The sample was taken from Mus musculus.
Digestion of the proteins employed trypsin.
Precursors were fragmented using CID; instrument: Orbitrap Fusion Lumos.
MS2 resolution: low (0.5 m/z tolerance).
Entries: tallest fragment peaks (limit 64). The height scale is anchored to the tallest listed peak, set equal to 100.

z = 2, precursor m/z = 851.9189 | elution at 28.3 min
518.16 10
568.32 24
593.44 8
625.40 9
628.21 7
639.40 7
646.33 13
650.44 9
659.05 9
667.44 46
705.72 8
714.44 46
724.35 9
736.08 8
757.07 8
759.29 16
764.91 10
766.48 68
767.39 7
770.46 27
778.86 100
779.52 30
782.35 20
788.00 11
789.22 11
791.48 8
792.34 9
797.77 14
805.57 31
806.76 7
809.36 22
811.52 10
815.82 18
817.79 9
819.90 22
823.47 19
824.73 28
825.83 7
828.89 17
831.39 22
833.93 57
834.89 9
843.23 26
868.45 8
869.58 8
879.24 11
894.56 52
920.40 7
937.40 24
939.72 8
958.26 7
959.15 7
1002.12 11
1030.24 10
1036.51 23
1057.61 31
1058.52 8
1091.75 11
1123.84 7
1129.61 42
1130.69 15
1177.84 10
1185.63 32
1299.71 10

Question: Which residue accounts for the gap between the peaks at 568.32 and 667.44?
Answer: Gap 99.12: valine (V), residue mass 99.07.

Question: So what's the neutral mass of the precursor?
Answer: 1701.823 Da, the result of (m/z minus 1.00728) times 2.

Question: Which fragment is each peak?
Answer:
m/z 518.16: y4
m/z 646.33: y5
m/z 809.36: y6
m/z 937.40: y8
m/z 1036.51: y9
m/z 568.32: b3
m/z 667.44: b4
m/z 766.48: b5
m/z 823.47: b6
m/z 894.56: b7
m/z 1057.61: b8
m/z 1185.63: b9
m/z 1299.71: b10
m/z 714.44: b11 2+
m/z 778.86: b12 2+
m/z 628.21: y5-H2O
m/z 791.48: y6-H2O
m/z 792.34: y6-NH3
m/z 920.40: y8-NH3
m/z 805.57: b6-H2O
m/z 639.40: a4
m/z 650.44: b4-NH3 or b10 2+
m/z 843.23: parent-H2O 2+
m/z 767.39: b5 M+1
m/z 806.76: b6-H2O M+1
m/z 1058.52: b8 M+1

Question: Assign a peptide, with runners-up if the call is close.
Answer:
#1 (+229.16)-NSHVVGAYQNQEQ - 0.99

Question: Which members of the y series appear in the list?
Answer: y4, y5, y6, y8 and y9.

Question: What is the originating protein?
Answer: [Pyruvate dehydrogenase [acetyl-transferring]]-phosphatase 1, mitochondrial (Pdp1, Q3UV70), residues 526 to 538.